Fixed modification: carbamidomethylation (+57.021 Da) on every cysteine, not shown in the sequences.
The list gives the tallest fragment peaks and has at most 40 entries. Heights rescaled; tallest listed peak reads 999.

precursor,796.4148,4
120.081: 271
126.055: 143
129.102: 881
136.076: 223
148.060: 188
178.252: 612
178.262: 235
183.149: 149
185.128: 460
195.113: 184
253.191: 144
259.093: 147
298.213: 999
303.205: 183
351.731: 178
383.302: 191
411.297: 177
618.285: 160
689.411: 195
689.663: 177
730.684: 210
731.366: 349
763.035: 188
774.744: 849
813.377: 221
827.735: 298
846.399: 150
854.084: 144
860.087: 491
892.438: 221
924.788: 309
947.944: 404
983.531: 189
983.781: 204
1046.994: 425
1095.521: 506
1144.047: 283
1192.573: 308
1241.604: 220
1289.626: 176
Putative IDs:
* LALLPPPPPPPPTPATPTSSASNLDLGEQRE plus a sodium ion in place of a proton (+21.982 Da), site not determined | 0.40
Explained peaks:
- 148.060: y1
- 618.285: y5
- 731.366: y6
- 813.377: y15 2+
- 947.944: y18 2+
- 1046.994: y20 2+
- 1144.047: y22 2+
- 1192.573: y23 2+
- 1289.626: y25 2+
- 185.128: b2
- 298.213: b3
- 411.297: b4
- 383.302: a4

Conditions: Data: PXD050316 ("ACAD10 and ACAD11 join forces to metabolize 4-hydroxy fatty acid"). The specimen is from Homo sapiens. Sample conditions: material: cell lysate affinity pull-down; extract: anti-HA pull-down. Cleaved with Glu-C. Mass spectrometer Orbitrap Fusion Lumos, fragmentation HCD.